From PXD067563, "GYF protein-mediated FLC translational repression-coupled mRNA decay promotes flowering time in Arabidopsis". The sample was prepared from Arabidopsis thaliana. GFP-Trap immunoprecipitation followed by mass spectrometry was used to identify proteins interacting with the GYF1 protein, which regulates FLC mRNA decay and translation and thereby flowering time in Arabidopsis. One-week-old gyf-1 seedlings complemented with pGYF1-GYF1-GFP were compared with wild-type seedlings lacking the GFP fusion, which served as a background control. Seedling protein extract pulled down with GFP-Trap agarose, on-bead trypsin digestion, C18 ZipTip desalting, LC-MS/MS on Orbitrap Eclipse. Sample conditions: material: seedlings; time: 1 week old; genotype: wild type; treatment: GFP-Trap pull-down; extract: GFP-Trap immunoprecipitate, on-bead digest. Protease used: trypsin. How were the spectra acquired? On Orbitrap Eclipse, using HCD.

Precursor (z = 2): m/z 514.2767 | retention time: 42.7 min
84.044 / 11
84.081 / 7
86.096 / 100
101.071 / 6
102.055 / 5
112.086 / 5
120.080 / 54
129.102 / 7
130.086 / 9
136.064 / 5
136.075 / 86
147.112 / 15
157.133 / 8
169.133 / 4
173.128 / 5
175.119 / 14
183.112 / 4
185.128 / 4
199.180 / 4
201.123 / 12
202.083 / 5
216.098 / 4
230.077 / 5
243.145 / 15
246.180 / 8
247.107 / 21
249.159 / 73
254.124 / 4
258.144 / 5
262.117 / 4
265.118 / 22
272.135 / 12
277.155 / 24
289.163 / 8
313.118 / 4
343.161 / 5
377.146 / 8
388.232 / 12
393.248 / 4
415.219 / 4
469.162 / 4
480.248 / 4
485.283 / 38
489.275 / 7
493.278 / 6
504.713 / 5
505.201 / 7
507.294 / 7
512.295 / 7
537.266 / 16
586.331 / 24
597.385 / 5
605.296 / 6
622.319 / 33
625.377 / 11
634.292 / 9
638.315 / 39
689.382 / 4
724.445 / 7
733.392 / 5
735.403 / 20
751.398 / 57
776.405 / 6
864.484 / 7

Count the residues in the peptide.
Number of residues: 9.

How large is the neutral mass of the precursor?
By the relation M = (m/z − 1.00728) × 2, M is 1026.539 Da.

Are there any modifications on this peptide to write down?
Negative.

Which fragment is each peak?
immonium E-H2O 84.04 | immonium K-NH3 84.08 | immonium L/I 86.10 | immonium E 102.06 | immonium F 120.08 | y1-H2O 129.10 | y1-NH3 130.09 | immonium Y 136.08 | y1 147.11 | internal TGG 216.10 | a2 249.16 | y2-H2O 258.14 | internal GGF 262.12 | b2 277.16 | y4 480.25 | y5 537.27 | y6 638.32 | y7-H2O 733.39 | y7 751.40 | y8 864.48

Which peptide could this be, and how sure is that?
1. YLITGGFEK: 0.99

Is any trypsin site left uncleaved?
Missed cleavages: none.